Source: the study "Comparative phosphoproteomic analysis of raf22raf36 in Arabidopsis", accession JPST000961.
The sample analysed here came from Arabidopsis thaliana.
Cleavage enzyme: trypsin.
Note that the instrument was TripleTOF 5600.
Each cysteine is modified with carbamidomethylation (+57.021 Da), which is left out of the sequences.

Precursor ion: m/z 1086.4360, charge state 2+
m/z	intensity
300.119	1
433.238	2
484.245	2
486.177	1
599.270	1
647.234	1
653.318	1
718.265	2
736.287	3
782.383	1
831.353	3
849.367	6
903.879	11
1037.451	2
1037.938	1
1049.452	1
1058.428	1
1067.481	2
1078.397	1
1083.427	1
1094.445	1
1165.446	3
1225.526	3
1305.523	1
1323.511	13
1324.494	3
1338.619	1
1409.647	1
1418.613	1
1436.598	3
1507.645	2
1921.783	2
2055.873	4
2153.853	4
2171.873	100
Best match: SYDPSDAIGTSS[+79.9663]EEGYAGASK, probability 75%; or SYDPSDAIGTS[+79.9663]SEEGYAGASK, probability 25%
The doubt is over which residue is modified.
Neutral mass: 2170.857 Da
Labelled peaks (first sequence): [(300.119, "int(DPS)"), (433.238, "y5"), (484.245, "int(PSDAI)"), (647.234, "b6-H2O"), (653.318, "y7"), (718.265, "b7-H2O"), (736.287, "b7"), (782.383, "y8"), (831.353, "b8-H2O"), (849.367, "b8"), (903.879, "y18^2"), (1037.451, "parent-H3PO4^2"), (1067.481, "y11-H3PO4"), (1078.397, "y10"), (1094.445, "b11"), (1165.446, "y11"), (1225.526, "y13-H3PO4"), (1305.523, "y13-H2O"), (1323.511, "y13"), (1338.619, "y14-H3PO4"), (1409.647, "y15-H3PO4"), (1436.598, "y14"), (1507.645, "y15"), (1921.783, "y19"), (2171.873, "parent")]